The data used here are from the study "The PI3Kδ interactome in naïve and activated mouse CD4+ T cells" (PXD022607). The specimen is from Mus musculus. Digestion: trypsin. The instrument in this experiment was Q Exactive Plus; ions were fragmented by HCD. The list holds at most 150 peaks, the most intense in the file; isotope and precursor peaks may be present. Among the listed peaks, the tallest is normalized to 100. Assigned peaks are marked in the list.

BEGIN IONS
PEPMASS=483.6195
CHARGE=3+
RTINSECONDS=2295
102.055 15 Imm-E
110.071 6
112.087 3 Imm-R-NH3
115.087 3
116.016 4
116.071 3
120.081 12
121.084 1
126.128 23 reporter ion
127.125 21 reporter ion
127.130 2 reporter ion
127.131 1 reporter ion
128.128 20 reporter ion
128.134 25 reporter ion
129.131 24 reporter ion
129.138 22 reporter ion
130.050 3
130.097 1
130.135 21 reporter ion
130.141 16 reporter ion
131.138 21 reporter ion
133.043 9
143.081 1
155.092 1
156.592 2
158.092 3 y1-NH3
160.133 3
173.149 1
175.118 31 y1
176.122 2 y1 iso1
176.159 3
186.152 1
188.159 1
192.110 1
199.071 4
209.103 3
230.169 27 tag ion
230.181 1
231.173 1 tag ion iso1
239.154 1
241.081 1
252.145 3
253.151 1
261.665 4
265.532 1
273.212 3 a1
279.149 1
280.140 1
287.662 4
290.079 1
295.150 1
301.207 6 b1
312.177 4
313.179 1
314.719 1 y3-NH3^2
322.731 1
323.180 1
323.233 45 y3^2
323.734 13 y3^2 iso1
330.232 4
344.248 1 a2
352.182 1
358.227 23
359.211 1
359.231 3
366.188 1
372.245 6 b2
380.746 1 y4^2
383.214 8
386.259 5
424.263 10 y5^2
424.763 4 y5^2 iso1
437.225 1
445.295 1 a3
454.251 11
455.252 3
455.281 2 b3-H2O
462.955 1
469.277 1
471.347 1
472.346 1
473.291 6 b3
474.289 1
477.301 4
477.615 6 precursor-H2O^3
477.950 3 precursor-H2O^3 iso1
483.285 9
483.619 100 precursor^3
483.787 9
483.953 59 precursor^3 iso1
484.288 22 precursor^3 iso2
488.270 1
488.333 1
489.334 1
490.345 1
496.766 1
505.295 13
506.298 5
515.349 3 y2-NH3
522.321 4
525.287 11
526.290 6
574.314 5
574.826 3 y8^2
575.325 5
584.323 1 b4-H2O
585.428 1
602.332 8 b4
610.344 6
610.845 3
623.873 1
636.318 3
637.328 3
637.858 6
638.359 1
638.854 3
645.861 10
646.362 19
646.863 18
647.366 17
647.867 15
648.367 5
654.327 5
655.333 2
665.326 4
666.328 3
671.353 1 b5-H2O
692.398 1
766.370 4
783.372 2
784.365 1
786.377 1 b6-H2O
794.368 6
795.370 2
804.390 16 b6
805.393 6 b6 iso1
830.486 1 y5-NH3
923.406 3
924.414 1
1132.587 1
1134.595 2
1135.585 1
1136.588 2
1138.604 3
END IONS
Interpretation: [TMT6plex]-AATESDLK[TMT6plex]R
Assignment confidence: 99%
PTMs: a TMT 6/10/11-plex tag on the N-terminus and a TMT 6/10/11-plex tag on K8
Molecular formula: C56[13C]8H111N15[15N]2O20
Cleavages seen: 7 of 8
Species: Mus musculus
Measured neutral mass: 1447.837 Da
Stretches of unproven order: L7-K8